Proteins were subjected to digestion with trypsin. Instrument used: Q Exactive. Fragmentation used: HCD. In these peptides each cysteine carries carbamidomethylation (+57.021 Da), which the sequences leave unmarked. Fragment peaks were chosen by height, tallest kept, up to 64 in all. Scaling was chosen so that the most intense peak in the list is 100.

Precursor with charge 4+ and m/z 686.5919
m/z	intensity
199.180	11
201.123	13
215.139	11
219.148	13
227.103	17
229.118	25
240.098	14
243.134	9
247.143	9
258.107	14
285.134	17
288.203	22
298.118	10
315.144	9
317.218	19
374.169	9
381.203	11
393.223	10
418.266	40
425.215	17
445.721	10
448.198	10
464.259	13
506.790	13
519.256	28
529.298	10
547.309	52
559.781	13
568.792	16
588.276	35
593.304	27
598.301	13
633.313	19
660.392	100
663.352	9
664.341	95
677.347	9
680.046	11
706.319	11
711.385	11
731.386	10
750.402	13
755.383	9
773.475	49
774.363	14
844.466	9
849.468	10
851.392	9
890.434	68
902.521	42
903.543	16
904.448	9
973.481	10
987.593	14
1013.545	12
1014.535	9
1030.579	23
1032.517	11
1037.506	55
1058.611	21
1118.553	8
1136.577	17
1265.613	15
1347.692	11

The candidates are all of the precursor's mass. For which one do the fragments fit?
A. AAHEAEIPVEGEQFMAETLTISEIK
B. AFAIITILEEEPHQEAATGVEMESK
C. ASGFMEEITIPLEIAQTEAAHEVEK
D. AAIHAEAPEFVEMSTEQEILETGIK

D, which is AAIHAEAPEFVEMSTEQEILETGIK. Match counts for b and y ions: 0 for A, 0 for B, 2 for C and 21 for D.

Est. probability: 99%
Assignments: 201.123 = y4-NH3++ | 215.139 = int(EI-CO) | 219.148 = int(FV-CO) | 227.103 = int(PE) | 229.118 = int(VE) | 240.098 = int(EQ-H2O) | 243.134 = int(EI) | 247.143 = int(FV) | 258.107 = int(EQ) | 317.218 = y3 | 374.169 = int(PEF) | 381.203 = b8++ | 393.223 = b4 | 418.266 = y4 | 445.721 = b9++ | 464.259 = b5 | 506.790 = y9-H2O++ | 519.256 = b10++ | 529.298 = y5-H2O | 547.309 = y5 | 559.781 = b11-H2O++ | 568.792 = b11++ | 593.304 = b6 | 633.313 = b12++ | 660.392 = y6 | 664.341 = b7 | 773.475 = y7 | 890.434 = b9 | 902.521 = y8 | 1013.545 = y9-NH3 | 1030.579 = y9 | 1037.506 = b10 | 1118.553 = b11-H2O | 1136.577 = b11 | 1265.613 = b12 | 1347.692 = y12